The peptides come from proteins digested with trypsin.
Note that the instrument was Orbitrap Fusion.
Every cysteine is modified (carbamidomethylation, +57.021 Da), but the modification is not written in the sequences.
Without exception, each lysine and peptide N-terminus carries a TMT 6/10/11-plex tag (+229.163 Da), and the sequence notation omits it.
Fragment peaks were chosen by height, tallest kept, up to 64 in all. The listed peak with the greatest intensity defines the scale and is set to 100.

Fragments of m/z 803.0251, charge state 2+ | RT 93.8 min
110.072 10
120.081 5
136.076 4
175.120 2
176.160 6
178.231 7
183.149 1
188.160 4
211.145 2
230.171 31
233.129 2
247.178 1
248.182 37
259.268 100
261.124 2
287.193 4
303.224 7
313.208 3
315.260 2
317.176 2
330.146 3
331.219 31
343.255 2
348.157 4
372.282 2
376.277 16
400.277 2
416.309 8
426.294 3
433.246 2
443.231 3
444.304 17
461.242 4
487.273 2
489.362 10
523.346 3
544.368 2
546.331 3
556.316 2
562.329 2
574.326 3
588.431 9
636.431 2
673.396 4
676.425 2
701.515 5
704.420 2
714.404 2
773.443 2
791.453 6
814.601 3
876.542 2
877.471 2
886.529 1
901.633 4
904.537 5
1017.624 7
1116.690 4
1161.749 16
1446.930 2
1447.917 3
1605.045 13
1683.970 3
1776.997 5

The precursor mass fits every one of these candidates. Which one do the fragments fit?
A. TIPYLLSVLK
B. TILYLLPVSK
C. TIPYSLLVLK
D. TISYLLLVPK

(C)

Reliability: almost certain, 99%
Explained peaks:
Imm-Y 136.076
tag ion 230.171
a1 303.224
internal-PYS-H2O 330.146
b1 331.219
internal-PYS 348.157
y1 376.277
a2 416.309
b2-H2O 426.294
b2 444.304
internal-IPYS 461.242
y2 489.362
b3-H2O 523.346
internal-PYSLL 574.326
y3 588.431
internal-PYSLLV 673.396
a4 676.425
y4 701.515
b4 704.420
b5-H2O 773.443
b5 791.453
y5 814.601
a6 876.542
b6-H2O 886.529
y6 901.633
b6 904.537
b7 1017.624
b8 1116.690
y8 1161.749
precursor 1605.045